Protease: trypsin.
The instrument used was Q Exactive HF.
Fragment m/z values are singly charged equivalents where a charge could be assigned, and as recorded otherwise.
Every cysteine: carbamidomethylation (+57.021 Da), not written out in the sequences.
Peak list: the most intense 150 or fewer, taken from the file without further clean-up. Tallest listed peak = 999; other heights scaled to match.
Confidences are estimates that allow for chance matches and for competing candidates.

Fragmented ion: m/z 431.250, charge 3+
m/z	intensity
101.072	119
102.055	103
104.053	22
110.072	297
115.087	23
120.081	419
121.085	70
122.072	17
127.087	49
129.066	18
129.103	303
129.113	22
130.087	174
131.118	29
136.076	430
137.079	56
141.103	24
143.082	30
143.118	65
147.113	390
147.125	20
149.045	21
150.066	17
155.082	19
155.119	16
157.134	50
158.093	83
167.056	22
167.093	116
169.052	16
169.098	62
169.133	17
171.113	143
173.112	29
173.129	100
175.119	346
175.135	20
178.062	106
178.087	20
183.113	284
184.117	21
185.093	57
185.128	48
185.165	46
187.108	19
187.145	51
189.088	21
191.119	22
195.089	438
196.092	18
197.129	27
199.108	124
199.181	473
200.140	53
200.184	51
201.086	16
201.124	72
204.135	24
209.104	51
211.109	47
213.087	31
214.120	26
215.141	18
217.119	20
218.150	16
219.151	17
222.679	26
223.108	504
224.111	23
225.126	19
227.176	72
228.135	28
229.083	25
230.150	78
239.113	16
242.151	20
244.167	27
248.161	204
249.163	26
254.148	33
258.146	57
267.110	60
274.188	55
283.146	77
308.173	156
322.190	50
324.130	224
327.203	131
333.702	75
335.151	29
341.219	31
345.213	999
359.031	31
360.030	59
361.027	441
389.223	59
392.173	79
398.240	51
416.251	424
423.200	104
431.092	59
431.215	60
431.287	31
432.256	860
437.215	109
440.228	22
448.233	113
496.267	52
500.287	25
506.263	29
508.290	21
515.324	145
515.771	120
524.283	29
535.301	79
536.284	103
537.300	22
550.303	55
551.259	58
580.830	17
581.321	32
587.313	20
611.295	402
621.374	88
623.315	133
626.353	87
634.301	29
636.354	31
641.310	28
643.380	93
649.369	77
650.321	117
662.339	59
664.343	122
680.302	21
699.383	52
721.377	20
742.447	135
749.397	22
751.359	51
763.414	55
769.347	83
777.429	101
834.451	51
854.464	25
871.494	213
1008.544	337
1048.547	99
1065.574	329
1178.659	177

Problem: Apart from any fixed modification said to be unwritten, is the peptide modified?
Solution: No, none.

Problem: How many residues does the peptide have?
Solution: Peptide length = 12 residues.

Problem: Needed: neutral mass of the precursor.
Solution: (m/z − 1.00728) × 3 = 1290.728 Da.

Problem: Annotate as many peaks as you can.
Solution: 147.11 [y1+], 248.16 [y2+], 345.21 [y3+], 173.11 [y3++], 416.25 [y4+], 515.32 [y5+], 643.38 [y6+], 322.19 [y6++], 742.45 [y7+], 871.49 [y8+], 1008.54 [y9+], 1065.57 [y10+], 1178.66 [y11+], 227.18 [b2+], 550.30 [b5+], 649.37 [b6+], 777.43 [b7+], 389.22 [b7++], 129.10 [y1-H2O+], 130.09 [y1-NH3+], 230.15 [y2-H2O+], 327.20 [y3-H2O+], 398.24 [y4-H2O+], 626.35 [y6-NH3+], 854.46 [y8-NH3+], 496.27 [y9-NH3++], 1048.55 [y10-NH3+], 524.28 [y10-H2O++], 580.83 [y11-H2O++], 581.32 [y11-NH3++], 199.18 [a2+], 621.37 [a6+], 141.10 [internal AP-CO], 143.12 [internal LG-CO], 167.09 [internal GH-CO], 169.10 [internal AP], 171.11 [internal LG], 195.09 [internal GH], 199.11 [internal PT], 200.14 [internal VQ-CO], 228.14 [internal VQ], 239.11 [internal HE-CO], 267.11 [internal HE], 308.17 [internal LGH], 324.13 [internal GHE], 423.20 [internal GHEV], 437.22 [internal LGHE], 101.07 [imm(Q)], 102.06 [imm(E)], 110.07 [imm(H)], 196.09 [internal GH 13C], 200.18 [a2+ 13C], 249.16 [y2+ 13C]

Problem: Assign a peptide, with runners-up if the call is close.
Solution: LLGHEVQVAPTK
Probability correct: 0.99

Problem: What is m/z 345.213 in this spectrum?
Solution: The peak at m/z 345.213 is y3+: the last 3 residues (PTK), charge 1+.

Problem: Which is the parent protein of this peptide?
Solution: Upf1 domain-containing protein (SMACR_07821, A0A8S8ZTA6), residues 430 to 441.

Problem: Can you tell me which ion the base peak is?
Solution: The signal at m/z 345.213 corresponds to y3+, namely the last 3 residues (PTK), charge 1+.